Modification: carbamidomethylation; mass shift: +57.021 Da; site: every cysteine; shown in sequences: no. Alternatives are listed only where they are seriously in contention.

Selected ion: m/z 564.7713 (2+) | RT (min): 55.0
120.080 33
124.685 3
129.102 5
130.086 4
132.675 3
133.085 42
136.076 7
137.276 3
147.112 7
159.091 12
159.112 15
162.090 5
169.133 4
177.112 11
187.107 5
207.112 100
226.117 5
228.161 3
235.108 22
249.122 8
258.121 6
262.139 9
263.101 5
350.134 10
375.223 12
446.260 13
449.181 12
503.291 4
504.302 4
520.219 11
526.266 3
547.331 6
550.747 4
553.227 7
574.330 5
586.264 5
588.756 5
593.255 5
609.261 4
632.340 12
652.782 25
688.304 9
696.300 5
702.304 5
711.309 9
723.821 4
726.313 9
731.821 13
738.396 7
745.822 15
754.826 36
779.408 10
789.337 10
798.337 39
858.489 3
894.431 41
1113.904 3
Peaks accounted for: 147.112 is y1 +K; 262.139 is y2 +D; 375.223 is y3 +L; 446.260 is y4 +A; 632.340 is y5 +W; 779.408 is y6 +F; 894.431 is y7 +D; 235.108 is b2 +SF; 350.134 is b3 +D; 129.102 is y1-H2O; 130.086 is y1-NH3; 207.112 is a2; 258.121 is int(WA); 263.101 is int(FD); 449.181 is int(DFW); 520.219 is int(DFWA); 120.080 is Imm-F; 159.091 is Imm-W
Sequences that fit:
* SFDFWALDK (99%)
Molecular formula: C55H73N11O15 | Monoisotopic mass: 1127.5288 Da | Precursor error: -0.6 ppm | Bond coverage: 7 of 8 | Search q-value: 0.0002 | Protein's organism: Caenorhabditis elegans | Stretches of unproven order: S1-F2

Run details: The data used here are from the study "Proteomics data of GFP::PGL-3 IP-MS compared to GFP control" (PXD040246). Derived from Caenorhabditis elegans. Experimental condition: material: embryos; treatment: heat stress (26 °C); extract: GFP-Trap immunoprecipitation. Digest: trypsin. Run on Orbitrap Exploris 480, fragmented with HCD.